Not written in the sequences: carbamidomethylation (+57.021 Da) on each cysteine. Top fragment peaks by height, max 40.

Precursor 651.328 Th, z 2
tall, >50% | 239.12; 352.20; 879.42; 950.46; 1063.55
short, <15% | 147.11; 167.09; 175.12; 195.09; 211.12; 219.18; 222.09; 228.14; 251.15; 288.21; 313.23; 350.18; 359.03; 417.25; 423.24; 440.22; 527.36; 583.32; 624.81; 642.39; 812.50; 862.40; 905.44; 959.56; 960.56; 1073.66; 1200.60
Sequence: THLAPYSDELR (confidence 0.99)
Mods: none
Chemical formula: C57H88N16O19
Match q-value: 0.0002
Protein: Apolipoprotein A-I (APOA1, P02647)
Organism: Homo sapiens
Neutral mass: 1300.641 Da
Marked peaks:
879.42	y7
1063.55	y9
950.46	y8
239.12	b2
352.20	b3
423.24	b4
1200.60	y10
175.12	y1
417.25	y3
288.21	y2
211.12	a2
862.40	y7-NH3
440.22	y7^2+

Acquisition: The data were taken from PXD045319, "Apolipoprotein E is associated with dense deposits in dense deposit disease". Sampled organism(s): Homo sapiens. Recorded for this sample: material: laser-microdissected glomeruli (FFPE kidney biopsy); clinical group: C3 glomerulonephritis. Proteolysis: trypsin.